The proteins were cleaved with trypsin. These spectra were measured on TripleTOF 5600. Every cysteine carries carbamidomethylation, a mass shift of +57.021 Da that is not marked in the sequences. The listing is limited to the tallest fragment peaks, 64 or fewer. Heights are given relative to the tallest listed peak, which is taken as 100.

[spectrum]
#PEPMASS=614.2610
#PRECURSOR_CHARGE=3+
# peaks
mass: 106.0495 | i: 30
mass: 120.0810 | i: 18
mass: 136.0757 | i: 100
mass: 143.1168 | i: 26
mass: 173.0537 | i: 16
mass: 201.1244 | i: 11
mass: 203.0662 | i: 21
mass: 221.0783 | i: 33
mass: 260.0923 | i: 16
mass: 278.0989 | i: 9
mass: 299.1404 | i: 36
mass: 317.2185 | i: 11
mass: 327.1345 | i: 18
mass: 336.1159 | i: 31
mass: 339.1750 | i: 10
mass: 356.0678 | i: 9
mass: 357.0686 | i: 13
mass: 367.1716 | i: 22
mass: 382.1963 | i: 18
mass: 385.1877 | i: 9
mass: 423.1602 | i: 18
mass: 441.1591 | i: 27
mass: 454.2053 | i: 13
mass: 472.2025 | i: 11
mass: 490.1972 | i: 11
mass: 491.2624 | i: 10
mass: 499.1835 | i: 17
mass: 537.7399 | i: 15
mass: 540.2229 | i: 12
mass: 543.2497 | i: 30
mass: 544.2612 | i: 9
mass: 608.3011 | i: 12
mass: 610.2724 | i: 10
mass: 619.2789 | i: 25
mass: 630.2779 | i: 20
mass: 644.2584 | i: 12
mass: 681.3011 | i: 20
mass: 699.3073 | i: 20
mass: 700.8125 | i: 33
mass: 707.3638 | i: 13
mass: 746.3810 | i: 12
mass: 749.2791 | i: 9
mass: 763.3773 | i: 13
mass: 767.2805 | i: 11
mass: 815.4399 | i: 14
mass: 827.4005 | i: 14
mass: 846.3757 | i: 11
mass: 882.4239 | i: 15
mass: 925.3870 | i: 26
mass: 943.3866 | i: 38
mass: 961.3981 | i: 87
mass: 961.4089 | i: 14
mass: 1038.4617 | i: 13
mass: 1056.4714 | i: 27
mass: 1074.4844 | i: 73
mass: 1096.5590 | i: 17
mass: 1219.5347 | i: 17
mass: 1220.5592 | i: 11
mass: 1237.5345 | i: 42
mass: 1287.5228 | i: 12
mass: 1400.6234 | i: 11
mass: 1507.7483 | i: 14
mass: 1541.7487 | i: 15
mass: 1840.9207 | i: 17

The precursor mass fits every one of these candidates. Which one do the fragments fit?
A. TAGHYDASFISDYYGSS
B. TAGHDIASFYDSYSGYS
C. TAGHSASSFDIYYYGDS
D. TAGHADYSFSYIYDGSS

C, peptide TAGHSASSFDIYYYGDS. A count of matched b and y ions gives 3 for A, 2 for B, 16 for C and 3 for D.

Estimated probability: 99%
Peak annotations: 106.05 [y1+]; 120.08 [Imm-F]; 136.08 [Imm-Y]; 203.07 [y2-H2O+]; 221.08 [y2+]; 260.09 [y3-H2O+]; 278.10 [y3+]; 299.14 [int(YY-CO)]; 327.13 [int(YY)]; 339.18 [a4+]; 367.17 [b4+]; 441.16 [y4+]; 454.21 [b5+]; 472.20 [b10-H2O++]; 490.20 [int(YYY)]; 499.18 [int(YYGD)]; 537.74 [b11++]; 610.27 [b12-H2O++]; 619.28 [b12++]; 681.30 [b8-H2O+]; 699.31 [b8+]; 700.81 [b13++]; 749.28 [y6-H2O+]; 767.28 [y6+]; 846.38 [b9+]; 943.39 [b10-H2O+]; 961.40 [b10+]; 1056.47 [b11-H2O+]; 1074.48 [b11+]; 1219.53 [b12-H2O+]; 1237.53 [b12+]; 1400.62 [b13+]